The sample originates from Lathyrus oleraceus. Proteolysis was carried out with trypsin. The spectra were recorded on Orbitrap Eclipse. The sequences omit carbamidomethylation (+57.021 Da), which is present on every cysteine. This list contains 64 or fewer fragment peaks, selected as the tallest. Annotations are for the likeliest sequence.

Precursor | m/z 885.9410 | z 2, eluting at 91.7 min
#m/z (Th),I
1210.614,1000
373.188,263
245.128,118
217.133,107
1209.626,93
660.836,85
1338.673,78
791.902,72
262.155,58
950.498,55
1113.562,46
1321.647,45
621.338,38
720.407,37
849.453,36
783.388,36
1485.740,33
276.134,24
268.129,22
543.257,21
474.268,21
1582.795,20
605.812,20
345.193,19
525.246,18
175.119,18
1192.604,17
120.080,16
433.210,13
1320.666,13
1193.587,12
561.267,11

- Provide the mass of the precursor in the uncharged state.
  From (m/z − 1.00728) × 2 we get 1769.867 Da.

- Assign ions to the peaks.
  imm F 120.080; y1 175.119; internal PF-CO 217.133; internal PF 245.128; b3-H2O 268.129; internal FQ 276.134; internal PFQ 373.188; b4 433.210; y4 474.268; b5-H2O 543.257; b5 561.267; y10++ 605.812; y5 621.338; y11-H2O++ 660.836; y6 720.407; y13-NH3++ 783.388; y13++ 791.902; y7 849.453; y8 950.498; y9 1113.562; y10-H2O 1192.604; y10-NH3 1193.587; y10 1210.614; y11-H2O 1320.666; y11-NH3 1321.647; y11 1338.673; y12 1485.740; y13 1582.795

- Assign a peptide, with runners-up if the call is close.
  STPFQPYTEVFGLQ[Deamidated]R [0.95]

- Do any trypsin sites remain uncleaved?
  No missed cleavages.